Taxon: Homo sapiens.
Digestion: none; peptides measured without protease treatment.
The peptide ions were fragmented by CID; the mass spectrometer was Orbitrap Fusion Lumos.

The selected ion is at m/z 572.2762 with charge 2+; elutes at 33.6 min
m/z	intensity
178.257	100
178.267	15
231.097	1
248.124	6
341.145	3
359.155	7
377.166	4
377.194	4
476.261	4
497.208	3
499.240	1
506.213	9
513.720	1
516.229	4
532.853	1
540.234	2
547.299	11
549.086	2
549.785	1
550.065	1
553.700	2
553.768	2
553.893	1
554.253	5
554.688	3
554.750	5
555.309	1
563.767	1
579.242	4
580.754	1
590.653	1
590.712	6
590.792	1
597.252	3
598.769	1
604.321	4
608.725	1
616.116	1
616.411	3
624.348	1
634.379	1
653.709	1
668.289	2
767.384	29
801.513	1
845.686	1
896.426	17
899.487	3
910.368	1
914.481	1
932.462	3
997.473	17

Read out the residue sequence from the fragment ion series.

A precursor at m/z 572.2762 with charge 2+ means a neutral mass of 1142.538 Da.

y-ion ladder, read starting at the C-terminus, from H2O plus a proton (19.018):
y2 248.124: +229.106 = a gap that may be Q + T (this step gives no order)
y3 377.166: +129.042 = E
y4 540.234: +163.068 = Y
y5 597.252: +57.018 = G
y6 668.289: +71.037 = A
From the end of the y ladder to the whole peptide (MH+): 475.26 = a gap, not read here

Stepping through the b ions from the N-terminus, beginning from a proton (1.007):
b 377.194: +376.187 = a gap, not read here
b 476.261: +99.067 = V
b 547.299: +71.038 = A
b 604.321: +57.022 = G
b 767.384: +163.063 = Y
b 896.426: +129.042 = E
b 997.473: +101.047 = T
MH+ - H2O - last b ion: 128.06 = Q

Reading, N- to C-terminus: {376.187}VAGYETQ (unresolved stretches are given as masses).

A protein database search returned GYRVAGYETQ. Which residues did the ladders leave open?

GYR weighs 376.186, for the gap of 376.187.
The whole peptide comes to 1142.536 Da, against 1142.538 measured.

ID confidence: 0.99
Fragment ions: [(231.097, "y2-NH3"), (248.124, "y2"), (359.155, "y3-H2O"), (377.166, "y3"), (377.194, "b3"), (476.261, "b4"), (499.240, "b9 2+"), (540.234, "y4"), (547.299, "b5"), (563.767, "prec-NH3 2+"), (579.242, "y5-H2O"), (597.252, "y5"), (604.321, "b6"), (668.289, "y6"), (767.384, "b7"), (896.426, "b8"), (997.473, "b9")]